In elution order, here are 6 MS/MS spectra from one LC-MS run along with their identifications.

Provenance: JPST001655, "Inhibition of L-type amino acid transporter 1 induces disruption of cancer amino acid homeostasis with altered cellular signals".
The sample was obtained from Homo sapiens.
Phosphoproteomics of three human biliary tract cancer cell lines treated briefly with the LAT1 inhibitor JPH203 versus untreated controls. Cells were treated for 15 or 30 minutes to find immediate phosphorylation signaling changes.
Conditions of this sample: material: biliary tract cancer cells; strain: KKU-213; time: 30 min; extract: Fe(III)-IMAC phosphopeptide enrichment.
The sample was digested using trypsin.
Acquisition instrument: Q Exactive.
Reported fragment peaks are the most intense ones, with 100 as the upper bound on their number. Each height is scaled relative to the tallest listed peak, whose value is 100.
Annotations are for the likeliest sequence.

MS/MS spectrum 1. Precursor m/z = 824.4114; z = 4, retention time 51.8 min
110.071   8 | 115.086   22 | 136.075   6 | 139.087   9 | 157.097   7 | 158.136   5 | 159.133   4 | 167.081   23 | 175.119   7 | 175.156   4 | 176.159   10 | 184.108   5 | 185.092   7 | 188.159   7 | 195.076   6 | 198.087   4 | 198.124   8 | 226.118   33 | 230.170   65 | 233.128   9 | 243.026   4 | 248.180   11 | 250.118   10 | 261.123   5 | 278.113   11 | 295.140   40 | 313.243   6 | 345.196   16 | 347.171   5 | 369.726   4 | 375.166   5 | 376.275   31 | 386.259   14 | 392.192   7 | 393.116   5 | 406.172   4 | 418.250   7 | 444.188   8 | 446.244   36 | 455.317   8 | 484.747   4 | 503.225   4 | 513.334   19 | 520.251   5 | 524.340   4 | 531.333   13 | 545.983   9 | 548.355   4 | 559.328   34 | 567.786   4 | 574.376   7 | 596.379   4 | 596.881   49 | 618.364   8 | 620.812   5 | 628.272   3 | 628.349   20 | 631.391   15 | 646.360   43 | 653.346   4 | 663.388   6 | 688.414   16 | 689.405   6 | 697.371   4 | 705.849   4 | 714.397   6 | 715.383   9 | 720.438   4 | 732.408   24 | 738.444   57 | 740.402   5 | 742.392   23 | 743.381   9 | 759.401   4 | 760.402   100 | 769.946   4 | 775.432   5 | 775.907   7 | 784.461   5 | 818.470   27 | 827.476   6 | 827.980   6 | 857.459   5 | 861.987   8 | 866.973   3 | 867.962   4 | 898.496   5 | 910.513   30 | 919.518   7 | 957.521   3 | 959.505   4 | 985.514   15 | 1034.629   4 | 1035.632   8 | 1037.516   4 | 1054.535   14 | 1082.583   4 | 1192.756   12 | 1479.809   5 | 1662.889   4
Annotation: {"376.28": "y1", "513.33": "y2", "738.44": "y4", "369.73": "y4^2", "548.36": "y5^2", "1192.76": "y6", "596.88": "y6^2", "959.51": "y12^2", "345.20": "b1", "446.24": "b2", "559.33": "b3", "646.36": "b4", "760.40": "b5", "857.46": "b6", "985.51": "b7", "720.44": "y4-H2O", "631.39": "y7-H3PO4^2", "688.41": "y8-H3PO4^2", "769.95": "y9-H3PO4^2", "818.47": "y10-H3PO4^2", "861.99": "y11-H3PO4^2", "910.51": "y12-H3PO4^2", "628.35": "b4-H2O", "742.39": "b5-H2O", "743.38": "b5-NH3", "1054.54": "b8-H3PO4", "418.25": "a2", "531.33": "a3", "618.36": "a4", "732.41": "a5", "957.52": "a7", "157.10": "int(PS-CO)", "167.08": "int(PS-H2O)", "185.09": "int(PS)", "198.12": "int(PQ-CO)", "226.12": "int(PQ)", "233.13": "int(PY-CO)", "250.12": "int(YN-CO)", "261.12": "int(PY)", "278.11": "int(YN)", "375.17": "int(PYN)", "393.12": "int(PQS[+79.9663])", "455.32": "int(PK[+229.1629])", "110.07": "H immonium", "136.08": "Y immonium", "230.17": "whole tag"}
Candidate: [+229.1629]-DTLSNPQS[+79.9663]PQPSPYNS[+79.9663]PK[+229.1629]PQHK[+229.1629]
Reliability: 0.99
Monoisotopic mass: 3293.6092 Da; Cleavages seen: 13 of 21; Neutral mass: 3293.616 Da

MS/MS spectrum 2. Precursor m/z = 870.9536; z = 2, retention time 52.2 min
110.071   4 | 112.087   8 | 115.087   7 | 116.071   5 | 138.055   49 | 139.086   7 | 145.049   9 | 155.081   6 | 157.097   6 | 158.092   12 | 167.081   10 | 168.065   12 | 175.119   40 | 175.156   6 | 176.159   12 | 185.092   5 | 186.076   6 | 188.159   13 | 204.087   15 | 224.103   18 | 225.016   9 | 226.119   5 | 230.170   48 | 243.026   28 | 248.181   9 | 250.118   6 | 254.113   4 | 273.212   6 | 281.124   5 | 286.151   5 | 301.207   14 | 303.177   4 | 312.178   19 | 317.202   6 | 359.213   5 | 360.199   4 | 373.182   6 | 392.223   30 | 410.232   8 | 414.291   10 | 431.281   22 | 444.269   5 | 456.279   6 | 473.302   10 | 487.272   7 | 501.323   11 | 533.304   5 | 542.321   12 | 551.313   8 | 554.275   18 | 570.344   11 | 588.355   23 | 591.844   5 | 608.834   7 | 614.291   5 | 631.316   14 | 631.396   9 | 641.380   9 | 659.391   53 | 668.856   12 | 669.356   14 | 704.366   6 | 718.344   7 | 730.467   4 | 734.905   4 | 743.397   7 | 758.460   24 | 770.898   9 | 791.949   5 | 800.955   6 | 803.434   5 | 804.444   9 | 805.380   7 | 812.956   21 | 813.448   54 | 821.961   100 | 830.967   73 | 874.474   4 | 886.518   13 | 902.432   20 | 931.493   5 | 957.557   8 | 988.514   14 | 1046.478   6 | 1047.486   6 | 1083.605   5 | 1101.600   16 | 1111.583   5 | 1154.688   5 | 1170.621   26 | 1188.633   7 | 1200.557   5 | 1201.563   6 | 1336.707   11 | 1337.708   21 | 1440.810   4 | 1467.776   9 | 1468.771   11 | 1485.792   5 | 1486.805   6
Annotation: {"175.12": "y1", "303.18": "y3", "704.37": "y8", "803.43": "y9", "874.47": "y10", "931.49": "y11", "988.51": "y12", "1101.60": "y13", "317.20": "b1", "473.30": "b2", "158.09": "y1-NH3", "286.15": "y3-NH3", "373.18": "y4-NH3", "1170.62": "y14-H3PO4", "456.28": "b2-NH3", "542.32": "b3-H3PO4", "1083.61": "b10-H3PO4", "591.84": "b11-H3PO4^2", "734.91": "b15-H3PO4^2", "821.96": "precursor-H3PO4^2", "112.09": "R-NH3 immonium", "230.17": "whole tag"}
Candidate: [+229.1629]-SRS[+79.9663]LGGAVGSVASGAR
Reliability: 0.99
Monoisotopic mass: 1739.8883 Da; Cleavages seen: 10 of 15; Neutral mass: 1739.893 Da

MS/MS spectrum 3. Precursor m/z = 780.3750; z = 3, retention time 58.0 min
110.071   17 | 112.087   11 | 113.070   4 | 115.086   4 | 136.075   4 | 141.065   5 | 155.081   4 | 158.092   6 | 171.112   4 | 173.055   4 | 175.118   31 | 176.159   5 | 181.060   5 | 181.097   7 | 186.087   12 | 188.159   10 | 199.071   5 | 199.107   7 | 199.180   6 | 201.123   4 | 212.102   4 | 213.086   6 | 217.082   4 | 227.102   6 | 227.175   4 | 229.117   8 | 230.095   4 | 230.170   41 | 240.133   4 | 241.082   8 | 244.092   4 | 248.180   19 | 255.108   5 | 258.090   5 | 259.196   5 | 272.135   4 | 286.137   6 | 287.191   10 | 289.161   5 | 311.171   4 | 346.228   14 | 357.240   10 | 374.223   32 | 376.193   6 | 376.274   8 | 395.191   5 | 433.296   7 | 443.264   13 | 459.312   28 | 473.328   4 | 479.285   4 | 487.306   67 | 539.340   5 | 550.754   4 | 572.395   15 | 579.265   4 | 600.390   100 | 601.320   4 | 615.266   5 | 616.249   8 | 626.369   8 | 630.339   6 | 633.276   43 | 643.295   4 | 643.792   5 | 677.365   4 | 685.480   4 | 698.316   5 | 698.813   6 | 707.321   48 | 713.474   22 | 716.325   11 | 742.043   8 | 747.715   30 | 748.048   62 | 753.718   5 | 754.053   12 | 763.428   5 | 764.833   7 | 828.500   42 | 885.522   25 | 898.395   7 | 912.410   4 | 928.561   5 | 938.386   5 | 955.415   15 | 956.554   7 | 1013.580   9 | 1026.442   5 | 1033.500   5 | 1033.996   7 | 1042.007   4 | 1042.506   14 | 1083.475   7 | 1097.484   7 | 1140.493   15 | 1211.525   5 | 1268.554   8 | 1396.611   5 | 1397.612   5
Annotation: {"175.12": "y1", "289.16": "y2", "376.19": "y3", "633.28": "y5", "395.19": "y6^2", "287.19": "b1", "374.22": "b2", "487.31": "b3", "600.39": "b4", "713.47": "b5", "828.50": "b6", "885.52": "b7", "956.55": "b8", "1013.58": "b9", "158.09": "y1-NH3", "272.14": "y2-NH3", "615.27": "y5-H2O", "616.25": "y5-NH3", "550.75": "y11-H3PO4^2", "579.27": "y12-H3PO4^2", "643.30": "y14-H3PO4^2", "707.32": "y16-H3PO4^2", "764.83": "y17-H3PO4^2", "259.20": "a1", "346.23": "a2", "459.31": "a3", "572.40": "a4", "685.48": "a5", "928.56": "a8", "747.72": "precursor-H3PO4^3", "173.06": "int(DG)", "186.09": "int(GAG)", "199.18": "int(LL-CO)", "201.12": "int(SL)", "227.18": "int(LL)", "229.12": "int(LD)", "230.10": "int(PC[+57.0215]-CO)", "244.09": "int(DGA)", "258.09": "int(PC[+57.0215])", "286.14": "int(LDG)", "112.09": "R-NH3 immonium", "230.17": "whole tag", "643.79": "y14-H3PO4^2+i", "748.05": "precursor-H3PO4^3+i"}
Candidate: [+229.1629]-GSLLLDGAGAGGAGGS[+79.9663]RPC[+57.0215]SNR
Reliability: 0.99
Monoisotopic mass: 2338.1052 Da; Cleavages seen: 14 of 21; Neutral mass: 2338.103 Da

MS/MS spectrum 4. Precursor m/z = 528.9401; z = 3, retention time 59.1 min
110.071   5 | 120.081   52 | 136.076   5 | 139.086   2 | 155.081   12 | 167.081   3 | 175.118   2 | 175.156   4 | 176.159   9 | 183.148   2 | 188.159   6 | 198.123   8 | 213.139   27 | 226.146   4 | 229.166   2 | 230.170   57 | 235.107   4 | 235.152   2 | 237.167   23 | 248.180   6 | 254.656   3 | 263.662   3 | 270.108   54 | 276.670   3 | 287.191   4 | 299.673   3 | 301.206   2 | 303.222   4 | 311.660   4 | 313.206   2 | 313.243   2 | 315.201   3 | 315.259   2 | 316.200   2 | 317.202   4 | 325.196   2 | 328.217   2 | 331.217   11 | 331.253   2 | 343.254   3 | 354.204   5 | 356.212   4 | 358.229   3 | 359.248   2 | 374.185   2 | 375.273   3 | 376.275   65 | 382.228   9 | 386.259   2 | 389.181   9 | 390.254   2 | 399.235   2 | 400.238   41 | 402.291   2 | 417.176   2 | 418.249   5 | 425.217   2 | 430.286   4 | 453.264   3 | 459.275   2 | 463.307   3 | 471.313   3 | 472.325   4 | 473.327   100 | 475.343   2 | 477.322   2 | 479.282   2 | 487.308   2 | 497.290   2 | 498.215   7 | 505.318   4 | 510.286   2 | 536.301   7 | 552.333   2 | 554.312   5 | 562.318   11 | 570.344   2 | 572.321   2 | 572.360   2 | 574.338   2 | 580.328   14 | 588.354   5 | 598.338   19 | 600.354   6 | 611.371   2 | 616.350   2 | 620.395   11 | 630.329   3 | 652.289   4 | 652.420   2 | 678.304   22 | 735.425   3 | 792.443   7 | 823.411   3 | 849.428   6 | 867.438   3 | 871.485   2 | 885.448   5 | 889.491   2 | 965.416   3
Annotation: {"376.28": "y1", "473.33": "y2", "237.17": "y2^2", "620.40": "y3", "735.43": "y4", "792.44": "y5", "889.49": "y6", "331.22": "b1", "498.22": "b2", "965.42": "b7", "359.25": "y1-NH3", "871.49": "y6-H2O", "400.24": "b2-H3PO4", "497.29": "b3-H3PO4", "598.34": "b4-H3PO4", "678.30": "b4-H2O", "867.44": "b7-H3PO4", "303.22": "a1", "155.08": "int(PG)", "270.11": "int(PGD)", "417.18": "int(PGDF)", "120.08": "F immonium", "230.17": "whole tag"}
Candidate: [+229.1629]-TS[+79.9663]PTPGDFPK[+229.1629]
Reliability: 0.95
Monoisotopic mass: 1583.8002 Da; Cleavages seen: 8 of 9; Neutral mass: 1583.798 Da

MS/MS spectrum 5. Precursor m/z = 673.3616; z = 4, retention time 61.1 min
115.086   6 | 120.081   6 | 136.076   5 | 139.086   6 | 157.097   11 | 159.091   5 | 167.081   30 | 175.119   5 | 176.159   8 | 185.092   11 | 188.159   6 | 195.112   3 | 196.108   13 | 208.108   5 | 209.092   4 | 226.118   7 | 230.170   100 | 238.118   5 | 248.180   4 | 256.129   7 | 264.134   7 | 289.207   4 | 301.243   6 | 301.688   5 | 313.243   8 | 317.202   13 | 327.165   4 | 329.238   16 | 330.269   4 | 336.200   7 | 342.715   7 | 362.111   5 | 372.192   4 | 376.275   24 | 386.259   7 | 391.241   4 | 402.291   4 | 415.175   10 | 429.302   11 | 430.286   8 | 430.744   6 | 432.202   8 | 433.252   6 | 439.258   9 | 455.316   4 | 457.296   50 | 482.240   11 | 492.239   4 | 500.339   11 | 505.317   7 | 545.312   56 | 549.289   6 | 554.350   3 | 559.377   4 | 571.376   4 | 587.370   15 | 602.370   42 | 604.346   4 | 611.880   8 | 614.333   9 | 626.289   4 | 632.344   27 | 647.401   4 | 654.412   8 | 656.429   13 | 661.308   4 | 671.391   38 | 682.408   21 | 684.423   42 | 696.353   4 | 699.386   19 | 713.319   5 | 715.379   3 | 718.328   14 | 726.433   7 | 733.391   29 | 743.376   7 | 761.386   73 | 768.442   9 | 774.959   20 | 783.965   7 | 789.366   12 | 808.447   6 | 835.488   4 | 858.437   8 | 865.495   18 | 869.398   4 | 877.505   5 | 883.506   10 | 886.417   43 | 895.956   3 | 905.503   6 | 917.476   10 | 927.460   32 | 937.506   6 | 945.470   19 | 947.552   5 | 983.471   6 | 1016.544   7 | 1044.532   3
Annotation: {"376.28": "y1", "505.32": "y2", "602.37": "y3", "301.69": "y3^2", "482.24": "y6^2", "317.20": "b1", "430.29": "b2", "545.31": "b3", "632.34": "b4", "761.39": "b5", "858.44": "b6", "945.47": "b7", "1044.53": "b8", "671.39": "y4-H3PO4", "336.20": "y4-H3PO4^2", "768.44": "y5-H3PO4", "865.50": "y6-H3PO4", "433.25": "y6-H3PO4^2", "611.88": "y7-H3PO4^2", "647.40": "y8-H3PO4^2", "726.43": "y10-H3PO4^2", "774.96": "y11-H3PO4^2", "614.33": "b4-H2O", "743.38": "b5-H2O", "927.46": "b7-H2O", "289.21": "a1", "402.29": "a2", "604.35": "a4", "733.39": "a5", "917.48": "a7", "1016.54": "a8", "238.12": "int(PSA-H2O)", "256.13": "int(PSA)", "327.17": "int(PSAA)", "362.11": "int(PPS[+79.9663])", "500.34": "int(AAK[+229.1629])", "587.37": "int(SAAK[+229.1629])", "684.42": "int(PSAAK[+229.1629])", "230.17": "whole tag"}
Candidate: [+229.1629]-SLDSEPSVPSAAK[+229.1629]PPS[+79.9663]PEK[+229.1629]
Reliability: 0.99
Monoisotopic mass: 2689.4184 Da; Cleavages seen: 12 of 18; Neutral mass: 2689.417 Da

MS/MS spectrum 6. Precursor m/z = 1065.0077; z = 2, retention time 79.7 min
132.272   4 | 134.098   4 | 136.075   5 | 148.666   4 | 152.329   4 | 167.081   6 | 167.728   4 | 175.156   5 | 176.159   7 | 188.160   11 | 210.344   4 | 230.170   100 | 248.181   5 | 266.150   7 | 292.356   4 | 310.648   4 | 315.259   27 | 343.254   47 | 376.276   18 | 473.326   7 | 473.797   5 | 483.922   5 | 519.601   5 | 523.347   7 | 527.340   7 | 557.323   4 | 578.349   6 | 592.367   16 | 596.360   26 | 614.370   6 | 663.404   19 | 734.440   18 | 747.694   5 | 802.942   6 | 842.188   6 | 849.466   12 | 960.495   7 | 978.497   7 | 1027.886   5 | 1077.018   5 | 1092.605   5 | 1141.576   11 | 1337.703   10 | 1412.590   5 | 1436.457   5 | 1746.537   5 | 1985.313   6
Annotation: {"376.28": "y1", "523.35": "y2", "343.25": "b1", "527.34": "b3", "592.37": "y3-H3PO4", "663.40": "y4-H3PO4", "734.44": "y5-H3PO4", "849.47": "y6-H3PO4", "978.50": "y7-H3PO4", "1141.58": "y8-H3PO4", "1337.70": "y10-H3PO4", "596.36": "b4-H3PO4", "315.26": "a1", "136.08": "Y immonium", "230.17": "whole tag"}
Candidate: [+229.1629]-LPSS[+79.9663]PVYEDAAS[+79.9663]FK[+229.1629]
Reliability: 0.98
Monoisotopic mass: 2127.9937 Da; Cleavages seen: 4 of 13; Neutral mass: 2128.001 Da